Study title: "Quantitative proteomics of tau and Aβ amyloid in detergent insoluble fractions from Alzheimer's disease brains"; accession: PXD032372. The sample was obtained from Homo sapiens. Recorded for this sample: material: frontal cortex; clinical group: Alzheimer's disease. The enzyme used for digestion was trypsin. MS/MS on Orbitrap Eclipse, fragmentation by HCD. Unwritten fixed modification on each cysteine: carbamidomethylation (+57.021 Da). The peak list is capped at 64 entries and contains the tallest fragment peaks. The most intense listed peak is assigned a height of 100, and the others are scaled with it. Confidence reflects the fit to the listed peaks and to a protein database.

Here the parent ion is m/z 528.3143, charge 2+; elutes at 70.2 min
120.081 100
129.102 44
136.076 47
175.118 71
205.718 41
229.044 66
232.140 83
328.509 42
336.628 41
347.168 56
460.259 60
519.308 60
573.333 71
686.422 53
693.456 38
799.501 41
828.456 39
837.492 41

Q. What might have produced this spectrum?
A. QQLLLLN(deam)GR
Conf.: very high
Not ruled out: none

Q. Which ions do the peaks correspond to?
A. 175.118 is y(1); 232.140 is y(2); 347.168 is y(3); 519.308 is parent-H2O^2+; 573.333 is y(5); 686.422 is y(6); 799.501 is y(7)